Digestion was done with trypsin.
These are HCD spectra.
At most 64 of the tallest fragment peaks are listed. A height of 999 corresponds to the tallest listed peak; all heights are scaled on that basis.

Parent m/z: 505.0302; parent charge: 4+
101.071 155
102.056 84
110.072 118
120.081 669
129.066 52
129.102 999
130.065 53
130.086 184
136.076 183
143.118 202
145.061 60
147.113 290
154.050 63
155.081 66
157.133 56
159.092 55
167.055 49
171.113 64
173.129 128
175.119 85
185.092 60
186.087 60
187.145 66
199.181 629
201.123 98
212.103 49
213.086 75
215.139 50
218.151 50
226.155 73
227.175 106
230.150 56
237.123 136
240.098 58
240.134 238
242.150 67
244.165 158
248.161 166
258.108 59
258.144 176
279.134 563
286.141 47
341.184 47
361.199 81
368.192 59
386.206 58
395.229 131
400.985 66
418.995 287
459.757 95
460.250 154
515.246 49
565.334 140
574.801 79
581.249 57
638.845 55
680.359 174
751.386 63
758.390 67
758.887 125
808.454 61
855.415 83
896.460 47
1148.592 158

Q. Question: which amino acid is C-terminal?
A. That is lysine (K).

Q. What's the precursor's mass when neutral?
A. Applying (m/z − 1.00728) × 4 yields 2016.092 Da.

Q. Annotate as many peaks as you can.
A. y1 (147.11), y2 (248.16), y3 (395.23), y5 (565.33), y6 (680.36), y7 (808.45), y10 (1148.59), y10^2 (574.80), y11^2 (638.85), b2 (227.18), y1-H2O (129.10), y1-NH3 (130.09), y2-H2O (230.15), y8-H2O^2 (459.76), y8-NH3^2 (460.25), y13-H2O^2 (758.39), y13-NH3^2 (758.89), a2 (199.18), LSG-H2O internal (240.13), LSG internal (258.14), DGI internal (286.14), KPD internal (341.18), QEK-H2O internal (368.19), QEK internal (386.21), immonium Q (101.07), immonium E (102.06), immonium F (120.08)

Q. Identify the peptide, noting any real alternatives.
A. LLSGLQEKPDQKDGIFTK
Estimated probability: 0.99